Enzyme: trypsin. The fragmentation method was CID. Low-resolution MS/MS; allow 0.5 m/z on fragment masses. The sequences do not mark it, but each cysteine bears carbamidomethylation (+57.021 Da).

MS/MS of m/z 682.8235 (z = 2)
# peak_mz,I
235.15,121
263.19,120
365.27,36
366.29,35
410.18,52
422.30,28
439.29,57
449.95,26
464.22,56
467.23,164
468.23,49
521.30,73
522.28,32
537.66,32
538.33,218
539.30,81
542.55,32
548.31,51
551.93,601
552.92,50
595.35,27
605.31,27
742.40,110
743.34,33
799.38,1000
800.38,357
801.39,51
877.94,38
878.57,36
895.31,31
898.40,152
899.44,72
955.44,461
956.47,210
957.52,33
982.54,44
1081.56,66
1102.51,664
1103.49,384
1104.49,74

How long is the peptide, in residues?
Its length is 12 residues.

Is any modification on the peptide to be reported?
No, nothing to report.

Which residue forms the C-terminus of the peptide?
Lysine, K.

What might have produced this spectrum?
- VYFGVGDYTTDK (very strong)

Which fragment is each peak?
  799.38 y7
  1102.51 y10
  551.93 y10²⁺
  955.44 y9
  800.38 y7 13C
  538.33 a5
  956.47 y9 13C
  467.23 b4
  898.40 y8
  235.15 a2
  263.19 b2
  742.40 y6
  899.44 y8 13C
  439.29 a4
  464.22 y4
  410.18 b3
  548.31 b5-H2O
  468.23 b4 13C
  743.34 y6 13C
  605.31 b6-H2O
  595.35 a6
  449.95 y8²⁺

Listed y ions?
y4, y6, y7, y8, y9 and y10.

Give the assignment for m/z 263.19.
At m/z 263.19: b2, corresponding to the first 2 residues (VY), charge 1+.